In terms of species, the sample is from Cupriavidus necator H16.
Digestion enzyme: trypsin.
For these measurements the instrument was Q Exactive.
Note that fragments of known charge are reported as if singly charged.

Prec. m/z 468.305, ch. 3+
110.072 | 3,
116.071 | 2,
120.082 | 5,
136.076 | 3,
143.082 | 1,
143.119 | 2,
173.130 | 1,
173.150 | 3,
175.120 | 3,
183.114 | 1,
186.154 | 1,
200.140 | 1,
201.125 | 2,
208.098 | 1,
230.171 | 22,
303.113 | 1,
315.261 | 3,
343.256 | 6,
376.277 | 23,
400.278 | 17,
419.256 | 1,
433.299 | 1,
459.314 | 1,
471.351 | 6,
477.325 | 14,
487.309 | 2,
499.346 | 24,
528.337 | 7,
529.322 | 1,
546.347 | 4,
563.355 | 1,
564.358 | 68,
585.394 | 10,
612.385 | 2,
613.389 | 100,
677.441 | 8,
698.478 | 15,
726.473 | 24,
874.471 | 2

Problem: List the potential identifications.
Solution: (tmt)-LGVNIISTK(tmt)
Conf.: high, 99%

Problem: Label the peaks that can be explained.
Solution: 173.130: IS-CO internal, 183.114: IS-H2O internal, 201.125: IS internal, 230.171: intact tag, 315.261: a1, 343.256: b1, 376.277: y1, 400.278: b2, 459.314: y2-H2O, 471.351: a3, 477.325: y2, 499.346: b3, 546.347: y3-H2O, 564.358: y3, 585.394: a4, 613.389: b4, 677.441: y4, 698.478: a5, 726.473: b5

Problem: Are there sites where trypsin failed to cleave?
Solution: It has none.

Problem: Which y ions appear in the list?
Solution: y1, y2, y3 and y4.

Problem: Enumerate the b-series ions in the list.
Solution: b1, b2, b3, b4 and b5.

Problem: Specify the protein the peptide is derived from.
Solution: ABC-type transporter, periplasmic component: PAAT family (H16_A0472, Q0KEE9), residues 174 to 182.